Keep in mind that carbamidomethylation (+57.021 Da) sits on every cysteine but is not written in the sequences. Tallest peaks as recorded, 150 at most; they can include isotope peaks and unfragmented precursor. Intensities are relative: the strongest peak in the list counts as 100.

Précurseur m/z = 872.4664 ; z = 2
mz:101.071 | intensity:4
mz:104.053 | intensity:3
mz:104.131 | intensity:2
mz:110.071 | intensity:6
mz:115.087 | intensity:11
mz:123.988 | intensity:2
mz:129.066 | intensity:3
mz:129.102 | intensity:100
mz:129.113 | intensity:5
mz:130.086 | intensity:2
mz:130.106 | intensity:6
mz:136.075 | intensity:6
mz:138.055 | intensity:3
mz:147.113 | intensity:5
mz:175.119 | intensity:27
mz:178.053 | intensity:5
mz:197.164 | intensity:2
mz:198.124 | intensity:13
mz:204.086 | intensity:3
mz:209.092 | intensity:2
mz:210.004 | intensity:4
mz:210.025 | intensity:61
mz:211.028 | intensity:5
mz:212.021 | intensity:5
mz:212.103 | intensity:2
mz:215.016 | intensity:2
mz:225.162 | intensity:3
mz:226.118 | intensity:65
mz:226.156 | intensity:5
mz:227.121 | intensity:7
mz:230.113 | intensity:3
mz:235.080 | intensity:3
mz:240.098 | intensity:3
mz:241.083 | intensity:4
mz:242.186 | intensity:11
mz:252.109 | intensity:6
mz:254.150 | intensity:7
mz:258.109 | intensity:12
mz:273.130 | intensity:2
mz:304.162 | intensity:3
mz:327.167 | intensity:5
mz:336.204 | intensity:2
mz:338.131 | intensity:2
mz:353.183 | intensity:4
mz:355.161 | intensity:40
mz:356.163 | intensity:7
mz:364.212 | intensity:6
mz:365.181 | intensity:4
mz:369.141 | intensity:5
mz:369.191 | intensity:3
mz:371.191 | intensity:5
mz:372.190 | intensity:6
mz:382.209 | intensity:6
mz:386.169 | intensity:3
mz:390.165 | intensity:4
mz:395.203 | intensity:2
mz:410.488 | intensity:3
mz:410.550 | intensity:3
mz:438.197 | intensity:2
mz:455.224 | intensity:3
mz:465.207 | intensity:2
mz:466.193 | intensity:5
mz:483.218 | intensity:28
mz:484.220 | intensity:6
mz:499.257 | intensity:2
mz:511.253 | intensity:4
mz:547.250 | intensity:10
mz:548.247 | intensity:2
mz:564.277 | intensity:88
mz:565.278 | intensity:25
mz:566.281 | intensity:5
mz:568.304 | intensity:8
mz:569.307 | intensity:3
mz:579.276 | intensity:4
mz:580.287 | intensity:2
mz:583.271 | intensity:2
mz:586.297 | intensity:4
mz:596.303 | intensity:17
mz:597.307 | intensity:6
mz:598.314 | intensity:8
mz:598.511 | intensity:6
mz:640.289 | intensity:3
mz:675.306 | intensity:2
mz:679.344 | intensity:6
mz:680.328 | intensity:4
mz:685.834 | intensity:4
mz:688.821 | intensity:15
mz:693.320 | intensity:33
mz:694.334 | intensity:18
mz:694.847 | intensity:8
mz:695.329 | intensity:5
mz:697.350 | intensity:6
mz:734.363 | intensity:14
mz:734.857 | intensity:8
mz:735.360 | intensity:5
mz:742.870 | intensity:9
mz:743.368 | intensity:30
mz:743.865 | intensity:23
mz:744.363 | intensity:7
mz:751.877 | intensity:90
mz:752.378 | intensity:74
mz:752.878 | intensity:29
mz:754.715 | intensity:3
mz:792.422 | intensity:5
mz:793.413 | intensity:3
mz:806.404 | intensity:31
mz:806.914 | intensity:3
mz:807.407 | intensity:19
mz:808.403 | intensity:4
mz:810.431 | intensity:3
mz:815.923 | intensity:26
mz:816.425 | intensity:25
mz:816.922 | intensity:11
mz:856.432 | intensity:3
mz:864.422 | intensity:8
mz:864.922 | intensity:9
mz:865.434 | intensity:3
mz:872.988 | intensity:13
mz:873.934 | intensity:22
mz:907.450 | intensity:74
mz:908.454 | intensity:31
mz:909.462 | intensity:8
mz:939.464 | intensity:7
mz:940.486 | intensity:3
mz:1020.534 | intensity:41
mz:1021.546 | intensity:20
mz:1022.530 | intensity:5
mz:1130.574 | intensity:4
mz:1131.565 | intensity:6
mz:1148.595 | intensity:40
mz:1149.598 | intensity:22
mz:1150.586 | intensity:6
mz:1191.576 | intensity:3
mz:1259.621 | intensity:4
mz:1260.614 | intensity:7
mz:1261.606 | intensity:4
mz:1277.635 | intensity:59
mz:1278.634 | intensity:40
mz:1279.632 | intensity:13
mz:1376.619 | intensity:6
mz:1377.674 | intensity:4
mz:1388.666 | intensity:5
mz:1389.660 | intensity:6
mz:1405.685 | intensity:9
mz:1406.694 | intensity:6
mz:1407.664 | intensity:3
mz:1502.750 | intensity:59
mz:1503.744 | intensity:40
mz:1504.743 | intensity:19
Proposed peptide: IKPQEQLTLEPYER (near certain, 99%)
Monoisotopic mass: 1742.9203 Da
Matched intensity: 70%
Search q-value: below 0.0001
Source protein: rRNA 2'-O-methyltransferase fibrillarin (DPMN_058230, A0A9D4HF98)
Location: 318-331
Order not shown by the fragments: P11-Y12
Ions assigned:
175.119,y1
304.162,y2
564.277,y4
693.320,y5
806.404,y6
907.450,y7
1020.534,y8
1148.595,y9
1277.635,y10
1405.685,y11
1502.750,y12
751.877,y12^2+
815.923,y13^2+
242.186,b2
547.250,y4-NH3
675.306,y5-H2O
1130.574,y9-H2O
1131.565,y9-NH3
1259.621,y10-H2O
1260.614,y10-NH3
1388.666,y11-NH3
742.870,y12-H2O^2+
743.368,y12-NH3^2+
225.162,b2-NH3
198.124,internal PQ-CO
226.118,internal PQ
226.156,internal KP
230.113,internal QE-CO
240.098,internal QE-H2O
258.109,internal QE
353.183,internal EQL-H2O
355.161,internal PQE
371.191,internal EQL
386.169,internal QEQ
390.165,internal EPY
483.218,internal PQEQ
596.303,internal PQEQL
697.350,internal PQEQLT
101.071,immonium Q
129.113,immonium R
136.075,immonium Y
227.121,internal PQ 13C
356.163,internal PQE 13C
484.220,internal PQEQ 13C
565.278,y4 13C
566.281,y4 13C2
597.307,internal PQEQL 13C
743.865,y12-NH3^2+ 13C
744.363,y12-NH3^2+ 13C2
752.378,y12^2+ 13C
752.878,y12^2+ 13C2
807.407,y6 13C
816.425,y13^2+ 13C
816.922,y13^2+ 13C2
908.454,y7 13C
909.462,y7 13C2
1021.546,y8 13C
1149.598,y9 13C
1261.606,y10-NH3 13C
1278.634,y10 13C
1279.632,y10 13C2
1389.660,y11-NH3 13C
1406.694,y11 13C
1503.744,y12 13C
1504.743,y12 13C2

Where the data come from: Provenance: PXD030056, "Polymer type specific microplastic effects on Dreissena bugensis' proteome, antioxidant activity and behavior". Organism(s): Dreissena rostriformis bugensis. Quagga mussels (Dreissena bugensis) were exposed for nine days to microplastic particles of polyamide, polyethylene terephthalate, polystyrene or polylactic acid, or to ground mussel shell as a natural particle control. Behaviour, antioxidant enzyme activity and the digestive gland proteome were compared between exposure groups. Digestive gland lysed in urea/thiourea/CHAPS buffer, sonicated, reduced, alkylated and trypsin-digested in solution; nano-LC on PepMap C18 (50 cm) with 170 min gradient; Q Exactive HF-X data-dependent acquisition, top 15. Sample details: material: digestive gland. Cleavage enzyme: trypsin. Data acquired on Q Exactive HF-X.